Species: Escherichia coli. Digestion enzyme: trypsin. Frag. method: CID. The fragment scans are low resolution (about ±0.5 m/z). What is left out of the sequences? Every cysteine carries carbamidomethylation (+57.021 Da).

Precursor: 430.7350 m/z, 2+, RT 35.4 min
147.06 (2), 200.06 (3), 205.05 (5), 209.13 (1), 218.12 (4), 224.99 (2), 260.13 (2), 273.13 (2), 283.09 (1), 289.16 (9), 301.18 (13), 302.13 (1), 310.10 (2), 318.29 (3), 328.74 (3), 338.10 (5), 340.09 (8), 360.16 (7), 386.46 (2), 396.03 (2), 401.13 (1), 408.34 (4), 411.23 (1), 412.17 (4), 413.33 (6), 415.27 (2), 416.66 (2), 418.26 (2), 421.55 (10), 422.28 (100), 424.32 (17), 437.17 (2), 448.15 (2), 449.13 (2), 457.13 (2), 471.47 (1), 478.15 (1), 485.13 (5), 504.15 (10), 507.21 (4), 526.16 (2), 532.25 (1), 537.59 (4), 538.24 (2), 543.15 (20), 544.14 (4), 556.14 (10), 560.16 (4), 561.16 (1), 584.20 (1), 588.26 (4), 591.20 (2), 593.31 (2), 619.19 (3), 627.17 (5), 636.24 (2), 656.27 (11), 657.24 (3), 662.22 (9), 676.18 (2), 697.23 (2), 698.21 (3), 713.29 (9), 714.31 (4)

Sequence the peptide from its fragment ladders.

The precursor at m/z 430.7350, charge 2+, has a neutral mass of 859.455 Da.

y series, C-terminal end first, starting from the mass of water plus a proton (19.018):
y1 147.06: +128.04 = K/Q
y3 301.18: +154.12 = a gap (could be G + P, in either order)
y5 543.15: +241.97 = a gap (could be E + L/I, or K/Q + N, in either order)
y6 656.27: +113.12 = L/I
y7 713.29: +57.02 = G
From the last y ion to the intact peptide (MH+): 147.17 = F

The b ladder begins at 1.007 (a proton) and is read from the N-terminus:
b2 205.05: +204.04 = a gap (could be F + G, or G + M(+15.99), in either order)
b 560.16: +355.11 = residues not identified by this step
b 657.24: +97.08 = P
b 714.31: +57.07 = G
What remains between the final b ion and the whole peptide (MH+, less water)? 128.14 = K/Q

Result: FGL<241.97>PG(K/Q), incomplete where a mass is shown. Each L may be isoleucine.

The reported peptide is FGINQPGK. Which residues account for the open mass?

241.97: NQ, 242.102 by calculation
Whole peptide: calculated 859.455 Da, measured 859.455.

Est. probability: 99%
Labelled peaks:
y1	147.06
y3	301.18
y5	543.15
y6	656.27
y6 2+	328.74
y7	713.29
b2	205.05
b5	560.16
b6	657.24
b7	714.31
y4-NH3	412.17
y5-NH3	526.16
b7-NH3	697.23
precursor-H2O 2+	421.55
y5 isotope	544.14
b5 isotope	561.16